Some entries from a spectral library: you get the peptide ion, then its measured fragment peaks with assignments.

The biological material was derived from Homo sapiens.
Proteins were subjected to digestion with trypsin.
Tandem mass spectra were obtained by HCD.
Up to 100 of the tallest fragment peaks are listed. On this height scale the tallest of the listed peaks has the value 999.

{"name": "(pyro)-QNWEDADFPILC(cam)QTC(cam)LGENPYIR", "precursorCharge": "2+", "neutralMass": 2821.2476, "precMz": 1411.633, "mass_to_charge": [211.144, 245.128, 288.203, 298.103, 299.103, 302.098, 316.113, 316.129, 324.228, 358.213, 384.167, 394.151, 395.136, 402.180, 412.162, 413.130, 424.147, 431.142, 449.167, 451.267, 456.264, 471.297, 484.259, 496.183, 502.193, 513.210, 524.178, 531.291, 541.204, 548.319, 560.199, 578.210, 586.324, 599.210, 610.225, 612.317, 617.220, 621.194, 631.328, 638.220, 639.204, 645.334, 656.231, 662.361, 663.260, 692.230, 695.354, 709.257, 710.244, 713.365, 727.268, 759.386, 776.345, 791.405, 807.259, 824.285, 825.274, 842.296, 848.426, 855.385, 873.396, 895.473, 908.447, 908.946, 917.454, 943.358, 954.330, 961.511, 963.359, 971.354, 982.479, 986.481, 989.365, 990.988, 1043.504, 1076.448, 1086.417, 1121.542, 1172.545, 1181.490, 1222.589, 1286.588, 1332.641, 1333.628, 1350.648, 1433.654, 1434.651, 1492.667, 1493.659, 1510.678, 1605.754, 1606.745, 1623.762, 1736.846, 1815.889, 1816.882, 1833.898, 1980.970, 2095.997, 2167.033], "int": [38, 17, 59, 14, 16, 19, 16, 65, 35, 32, 112, 49, 77, 16, 355, 47, 16, 101, 13, 23, 15, 23, 45, 18, 22, 45, 108, 16, 412, 562, 14, 20, 13, 31, 13, 67, 73, 46, 14, 85, 83, 18, 531, 349, 15, 16, 24, 57, 41, 49, 430, 16, 13, 82, 59, 109, 100, 280, 455, 13, 22, 19, 16, 29, 162, 15, 14, 159, 13, 44, 17, 40, 134, 128, 14, 15, 17, 210, 33, 14, 219, 46, 17, 34, 206, 14, 18, 26, 41, 532, 16, 28, 495, 45, 25, 53, 999, 111, 80, 17], "label": ["int. PI", "int. FP", "y2", "int. EDA-H2O", "", "int. DAD", "int. EDA", "int. WE", "int. PIL", "int. FPI", "a3", "b3-H2O", "b3-NH3", "int. LC(cam)Q", "b3", "", "", "int. EDAD", "int. DADF", "y3", "", "int. FPIL", "int. PILC(cam)", "", "int. WEDA", "a4", "b4-NH3", "y4-NH3", "b4", "y4", "", "", "", "", "", "int. PILC(cam)Q", "", "", "", "b5-H2O", "b5-NH3", "y5-NH3", "b5", "y5", "", "", "", "b6-H2O", "b6-NH3", "int. PILC(cam)QT", "b6", "", "", "y6", "", "b7-H2O", "b7-NH3", "b7", "y7", "", "", "", "y15-H2O++", "y15-NH3++", "y15++", "", "", "y8", "", "b8-H2O", "y16-NH3++", "", "b8", "y16++", "", "", "b9", "y9", "", "b10-H2O", "y10", "", "y11-H2O", "y11-NH3", "y11", "", "", "y12-H2O", "y12-NH3", "y12", "y13-H2O", "y13-NH3", "y13", "y14", "y15-H2O", "y15-NH3", "y15", "y16", "y17", "y18"]}
Posterior probability: 0.99